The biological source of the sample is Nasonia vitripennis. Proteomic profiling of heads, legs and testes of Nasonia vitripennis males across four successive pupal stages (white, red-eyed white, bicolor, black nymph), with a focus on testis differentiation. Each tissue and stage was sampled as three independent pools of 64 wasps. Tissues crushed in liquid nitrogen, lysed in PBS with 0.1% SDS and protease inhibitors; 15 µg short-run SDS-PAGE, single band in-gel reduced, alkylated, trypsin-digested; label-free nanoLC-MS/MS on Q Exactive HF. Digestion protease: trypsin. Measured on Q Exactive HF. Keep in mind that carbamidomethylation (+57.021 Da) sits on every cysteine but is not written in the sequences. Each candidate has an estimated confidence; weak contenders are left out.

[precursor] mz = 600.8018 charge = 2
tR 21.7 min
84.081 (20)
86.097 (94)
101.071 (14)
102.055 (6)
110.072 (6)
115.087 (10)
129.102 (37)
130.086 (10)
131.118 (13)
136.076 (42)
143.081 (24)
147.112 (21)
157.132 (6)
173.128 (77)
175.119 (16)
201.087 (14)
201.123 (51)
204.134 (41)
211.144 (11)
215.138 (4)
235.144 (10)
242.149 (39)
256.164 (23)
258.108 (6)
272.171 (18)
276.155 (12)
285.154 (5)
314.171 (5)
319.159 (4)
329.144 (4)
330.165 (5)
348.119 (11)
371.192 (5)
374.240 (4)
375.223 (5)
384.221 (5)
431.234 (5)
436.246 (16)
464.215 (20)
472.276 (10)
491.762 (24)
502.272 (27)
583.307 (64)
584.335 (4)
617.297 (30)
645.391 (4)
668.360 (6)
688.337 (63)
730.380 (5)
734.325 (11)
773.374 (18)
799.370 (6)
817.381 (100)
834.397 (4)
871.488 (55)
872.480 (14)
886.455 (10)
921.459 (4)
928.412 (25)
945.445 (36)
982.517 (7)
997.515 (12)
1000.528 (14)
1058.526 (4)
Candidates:
1. AALQEADANAAR: confident
Calculated mass: 1199.5895 Da
Bond coverage: 8 of 11
Protein match: Cilia- and flagella-associated protein 58 central coiled coil domain-containing protein (A0A7M7LRR0)
Stretches of unproven order: N9-A11
Annotated peaks:
86.097,immonium L/I
101.071,immonium Q
102.055,immonium E
115.087,a2
143.081,b2
175.119,y1
256.164,b3
258.108,ADA internal
329.144,QEA internal
371.192,LQE internal
384.221,b4
431.234,y4
464.215,y9-H2O²⁺
502.272,y5
617.297,y6
688.337,y7
799.370,y8-H2O
817.381,y8
928.412,y9-NH3
945.445,y9
1058.526,y10
Probably co-isolated: TVEPEKVVDGK/2 at m/z 600.83, with y1 147.112, b2 201.123, y2 204.134, y3 319.159, b3 330.165, y6 645.391, y8 871.488, b9 997.515, y9 1000.528